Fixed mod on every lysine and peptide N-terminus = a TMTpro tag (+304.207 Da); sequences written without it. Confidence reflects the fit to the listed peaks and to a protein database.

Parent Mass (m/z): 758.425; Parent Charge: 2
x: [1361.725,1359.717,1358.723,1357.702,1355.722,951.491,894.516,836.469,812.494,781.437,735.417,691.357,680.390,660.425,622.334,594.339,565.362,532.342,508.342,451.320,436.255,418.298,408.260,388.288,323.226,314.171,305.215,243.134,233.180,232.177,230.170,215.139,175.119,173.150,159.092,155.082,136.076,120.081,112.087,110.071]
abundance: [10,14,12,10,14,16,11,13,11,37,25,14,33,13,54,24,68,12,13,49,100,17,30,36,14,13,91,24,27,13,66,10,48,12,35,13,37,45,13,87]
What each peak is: 436.26 = b1, 305.22 = tag ion, 565.36 = y3, 622.33 = b2, 451.32 = y1, 781.44 = y5, 159.09 = Imm-W, 680.39 = y4, 408.26 = a1, 735.42 = b3, 594.34 = a2, 951.49 = b5, 508.34 = y2, 836.47 = b4, 894.52 = y6, 215.14 = int IT
Assignment: MWITN[Deamidated]GGK (very strong)
Formula: C56[13C]14H112N12[15N]4O18S | Matched intensity: 51% | Protein's organism: Homo sapiens | Residues whose order the peaks leave open: none

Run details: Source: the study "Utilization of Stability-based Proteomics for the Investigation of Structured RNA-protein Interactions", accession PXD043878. Origin (species): Homo sapiens. Conditions of this sample: strain: LNCaP; material: nuclear lysate. Proteins were subjected to digestion with trypsin. Spectra were recorded on Orbitrap Exploris 480 using HCD fragmentation.